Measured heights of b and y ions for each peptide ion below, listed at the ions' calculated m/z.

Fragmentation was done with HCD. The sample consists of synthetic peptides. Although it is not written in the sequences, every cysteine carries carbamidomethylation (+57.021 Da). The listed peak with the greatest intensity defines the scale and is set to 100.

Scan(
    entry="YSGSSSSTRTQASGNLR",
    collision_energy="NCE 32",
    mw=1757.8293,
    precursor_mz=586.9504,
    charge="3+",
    mz=np.array([846.443, 798.390, 754.874, 745.395, 726.363, 682.847, 639.331, 617.337, 595.815, 552.299, 546.299, 501.776, 459.267, 395.156, 308.124, 251.103, 175.119]),
    height=np.array([2, 79, 100, 1, 19, 29, 23, 3, 14, 4, 2, 1, 1, 1, 1, 12, 2]),
    annotation=["y8", "y16++", "y15++", "y7", "y14++", "y13++", "y12++", "y6", "y11++", "y10++", "y5", "y9++", "y4", "b4", "b3", "b2", "y1"]
)

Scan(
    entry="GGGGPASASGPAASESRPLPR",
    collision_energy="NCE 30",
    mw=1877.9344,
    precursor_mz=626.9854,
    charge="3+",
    mz=np.array([854.442, 825.932, 796.358, 777.405, 741.887, 698.371, 662.852, 619.336, 590.825, 555.252, 506.780, 484.215, 482.309, 397.183, 363.224, 272.172, 229.093, 175.119, 172.072]),
    height=np.array([2, 15, 2, 11, 38, 77, 100, 43, 15, 4, 1, 5, 3, 5, 3, 3, 4, 3, 2]),
    annotation=["y18++", "y17++", "b11", "y16++", "y15++", "y14++", "y13++", "y12++", "y11++", "b8", "y9++", "b7", "y4", "b6", "y6++", "y2", "b4", "y1", "b3"]
)

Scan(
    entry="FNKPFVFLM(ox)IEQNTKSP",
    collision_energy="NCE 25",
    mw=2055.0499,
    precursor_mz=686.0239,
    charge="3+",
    mz=np.array([1382.718, 1253.675, 1176.593, 1140.591, 1063.509, 993.556, 971.001, 927.485, 916.473, 897.977, 880.472, 863.437, 812.913, 803.389, 755.892, 733.403, 691.862, 674.347, 662.334, 634.335, 627.341, 588.800, 570.799, 546.288, 532.258, 497.281, 458.740, 440.739, 432.245, 390.214, 337.677, 331.198, 262.119, 203.103, 116.071]),
    height=np.array([4, 4, 4, 18, 20, 23, 100, 28, 27, 9, 39, 19, 8, 34, 4, 38, 10, 25, 6, 6, 9, 7, 37, 10, 5, 17, 8, 12, 7, 11, 4, 14, 14, 86, 99]),
    annotation=["b11", "b10", "y10", "b9", "y9", "b8", "b16++", "b15++", "y8", "y15++", "b7", "b14++", "b13++", "y7", "b12++", "b6", "b11++", "y6", "y11++", "b5", "b10++", "y10++", "b9++", "y5", "y9++", "b8++", "y8++", "b7++", "y4", "b3", "y6++", "y3", "b2", "y2", "y1"]
)